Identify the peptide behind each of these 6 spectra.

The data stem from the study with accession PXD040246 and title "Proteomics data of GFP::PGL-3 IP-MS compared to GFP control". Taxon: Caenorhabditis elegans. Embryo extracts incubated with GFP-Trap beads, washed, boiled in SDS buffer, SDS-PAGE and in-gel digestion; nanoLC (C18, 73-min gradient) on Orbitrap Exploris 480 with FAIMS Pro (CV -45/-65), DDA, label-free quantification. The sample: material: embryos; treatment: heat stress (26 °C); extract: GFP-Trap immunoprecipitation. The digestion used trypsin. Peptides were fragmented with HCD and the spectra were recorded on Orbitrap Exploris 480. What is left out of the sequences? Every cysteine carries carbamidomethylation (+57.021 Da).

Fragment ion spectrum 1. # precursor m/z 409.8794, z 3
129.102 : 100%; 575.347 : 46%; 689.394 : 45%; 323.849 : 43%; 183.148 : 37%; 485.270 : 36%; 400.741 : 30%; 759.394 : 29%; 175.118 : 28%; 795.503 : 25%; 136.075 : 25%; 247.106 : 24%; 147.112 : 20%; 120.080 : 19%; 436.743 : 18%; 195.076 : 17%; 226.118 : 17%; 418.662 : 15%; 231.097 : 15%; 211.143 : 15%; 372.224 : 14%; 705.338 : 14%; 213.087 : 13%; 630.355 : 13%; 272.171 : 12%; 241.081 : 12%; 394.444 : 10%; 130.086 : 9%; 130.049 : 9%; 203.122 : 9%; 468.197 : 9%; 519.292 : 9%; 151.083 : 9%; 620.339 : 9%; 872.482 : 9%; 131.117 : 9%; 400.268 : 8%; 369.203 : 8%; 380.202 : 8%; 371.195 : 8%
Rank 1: EEPIETEKPR (prob. 99%)
Calculated mass: 1226.6143 Da
Precursor neutral mass: 1226.616 Da
Interpreted peaks:
ion	m/z
y1	175.12
a2	231.10
b2-H2O	241.08
y2	272.17
y8 3+	323.85
y6-H2O 2+	371.20
y6 2+	380.20
y3	400.27
y7 2+	436.74
y8 2+	485.27
y5	630.36
y6	759.39
y7	872.48

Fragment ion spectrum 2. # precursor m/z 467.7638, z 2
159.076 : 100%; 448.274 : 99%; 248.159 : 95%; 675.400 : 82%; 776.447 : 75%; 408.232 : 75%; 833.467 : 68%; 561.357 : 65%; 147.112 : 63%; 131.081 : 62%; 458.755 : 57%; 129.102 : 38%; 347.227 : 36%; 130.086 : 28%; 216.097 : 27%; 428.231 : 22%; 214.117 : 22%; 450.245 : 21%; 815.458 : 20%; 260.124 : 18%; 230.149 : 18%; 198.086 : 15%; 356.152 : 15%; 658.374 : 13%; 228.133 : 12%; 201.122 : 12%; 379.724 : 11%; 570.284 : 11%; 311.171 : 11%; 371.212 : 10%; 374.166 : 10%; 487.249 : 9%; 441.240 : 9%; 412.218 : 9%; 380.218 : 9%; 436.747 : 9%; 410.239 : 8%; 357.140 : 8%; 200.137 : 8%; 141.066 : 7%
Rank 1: TGTNITVTK (prob. 99%)
Calculated mass: 933.5131 Da
Precursor neutral mass: 933.513 Da
Interpreted peaks:
ion	m/z
y1-H2O	129.10
y1-NH3	130.09
a2	131.08
b2-H2O	141.07
y1	147.11
b2	159.08
int. TN-H2O	198.09
int. NI-CO	200.14
int. TV	201.12
int. TN	216.10
int. NI	228.13
y2-H2O	230.15
y2	248.16
b3	260.12
y3	347.23
b4-H2O	356.15
b4-NH3	357.14
b4	374.17
y7-H2O 2+	379.72
y7-NH3 2+	380.22
y8-H2O 2+	408.23
y4	448.27
parent-H2O 2+	458.76
b5	487.25
y5	561.36
b6-H2O	570.28
y6-NH3	658.37
y6	675.40
y7	776.45
y8-H2O	815.46
y8	833.47

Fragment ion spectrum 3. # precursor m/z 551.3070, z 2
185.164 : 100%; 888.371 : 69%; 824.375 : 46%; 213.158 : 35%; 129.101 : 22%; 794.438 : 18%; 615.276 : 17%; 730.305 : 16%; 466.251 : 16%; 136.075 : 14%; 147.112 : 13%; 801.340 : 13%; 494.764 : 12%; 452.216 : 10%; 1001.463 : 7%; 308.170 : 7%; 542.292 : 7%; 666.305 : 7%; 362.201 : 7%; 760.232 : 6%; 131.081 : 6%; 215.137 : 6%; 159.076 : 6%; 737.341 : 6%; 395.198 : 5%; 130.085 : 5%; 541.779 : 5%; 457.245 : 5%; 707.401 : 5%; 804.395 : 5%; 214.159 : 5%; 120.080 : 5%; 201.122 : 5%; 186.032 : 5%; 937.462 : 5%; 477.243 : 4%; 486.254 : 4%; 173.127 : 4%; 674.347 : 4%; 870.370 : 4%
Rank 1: IGHSFVVSQK (prob. 99%)
Calculated mass: 1100.5978 Da
Precursor neutral mass: 1100.599 Da
Interpreted peaks:
ion	m/z
F immonium	120.08
y1-H2O	129.10
y1-NH3	130.09
y1	147.11
b3	308.17
y3	362.20
b4	395.20
y8-H2O 2+	457.25
y8 2+	466.25
y9-NH3 2+	486.25
y9 2+	494.76
parent-H2O 2+	542.29
y6	707.40
y7	794.44

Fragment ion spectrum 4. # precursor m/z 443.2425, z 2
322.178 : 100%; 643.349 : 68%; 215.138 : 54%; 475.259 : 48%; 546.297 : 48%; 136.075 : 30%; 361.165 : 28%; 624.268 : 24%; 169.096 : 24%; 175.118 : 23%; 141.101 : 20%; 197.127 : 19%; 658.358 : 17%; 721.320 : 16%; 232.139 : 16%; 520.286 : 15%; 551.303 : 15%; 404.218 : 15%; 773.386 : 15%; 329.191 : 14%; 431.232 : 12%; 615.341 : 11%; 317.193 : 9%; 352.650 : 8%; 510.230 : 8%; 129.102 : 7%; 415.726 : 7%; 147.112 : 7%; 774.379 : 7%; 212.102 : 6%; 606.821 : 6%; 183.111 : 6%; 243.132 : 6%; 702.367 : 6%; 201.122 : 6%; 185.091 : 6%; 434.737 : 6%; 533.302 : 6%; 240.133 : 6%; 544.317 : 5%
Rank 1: ELPAASAAR (prob. 99%)
Calculated mass: 884.4716 Da
Precursor neutral mass: 884.470 Da
Interpreted peaks:
ion	m/z
int. PA-CO	141.10
int. PA	169.10
y1	175.12
a2	215.14
int. PAA	240.13
b2	243.13
y3	317.19
y7 2+	322.18
y5	475.26
y6	546.30
y7	643.35

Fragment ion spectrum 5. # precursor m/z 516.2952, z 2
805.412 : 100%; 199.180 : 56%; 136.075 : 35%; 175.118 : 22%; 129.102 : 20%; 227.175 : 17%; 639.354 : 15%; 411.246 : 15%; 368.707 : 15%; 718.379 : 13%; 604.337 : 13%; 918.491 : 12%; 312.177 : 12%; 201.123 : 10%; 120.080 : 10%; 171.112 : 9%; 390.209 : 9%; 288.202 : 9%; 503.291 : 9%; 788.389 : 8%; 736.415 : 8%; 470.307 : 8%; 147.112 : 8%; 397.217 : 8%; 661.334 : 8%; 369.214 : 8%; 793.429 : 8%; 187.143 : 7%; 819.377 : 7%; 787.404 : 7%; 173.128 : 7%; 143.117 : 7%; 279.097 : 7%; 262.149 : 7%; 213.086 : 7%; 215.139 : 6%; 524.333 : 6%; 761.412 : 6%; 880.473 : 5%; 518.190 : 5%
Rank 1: LLSNTIQSR (prob. 99%)
Calculated mass: 1030.5771 Da
Precursor neutral mass: 1030.576 Da
Interpreted peaks:
ion	m/z
int. LS-CO	173.13
y1	175.12
int. TI-CO	187.14
a2	199.18
int. LS	201.12
int. TI	215.14
b2	227.18
y2	262.15
y3	390.21
y4	503.29
y5	604.34
y6	718.38
y7-H2O	787.40
y7-NH3	788.39
y7	805.41
y8	918.49

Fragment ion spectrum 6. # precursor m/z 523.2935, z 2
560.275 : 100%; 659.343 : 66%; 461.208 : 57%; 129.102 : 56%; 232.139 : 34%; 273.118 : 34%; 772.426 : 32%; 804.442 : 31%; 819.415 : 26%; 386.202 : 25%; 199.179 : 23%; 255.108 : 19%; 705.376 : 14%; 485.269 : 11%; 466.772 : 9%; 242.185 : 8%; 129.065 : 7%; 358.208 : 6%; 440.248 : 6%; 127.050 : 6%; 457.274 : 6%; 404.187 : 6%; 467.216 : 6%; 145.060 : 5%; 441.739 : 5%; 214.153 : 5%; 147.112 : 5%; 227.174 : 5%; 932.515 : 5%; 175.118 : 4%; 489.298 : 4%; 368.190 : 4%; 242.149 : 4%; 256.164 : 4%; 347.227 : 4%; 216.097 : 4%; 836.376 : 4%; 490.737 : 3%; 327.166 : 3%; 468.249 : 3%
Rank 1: IISNDGVVTK (prob. 90%)
Calculated mass: 1044.5815 Da
Precursor neutral mass: 1044.572 Da
Interpreted peaks:
ion	m/z
y1-H2O	129.10
y1	147.11
a2	199.18
b2	227.17
y3	347.23
y8	819.42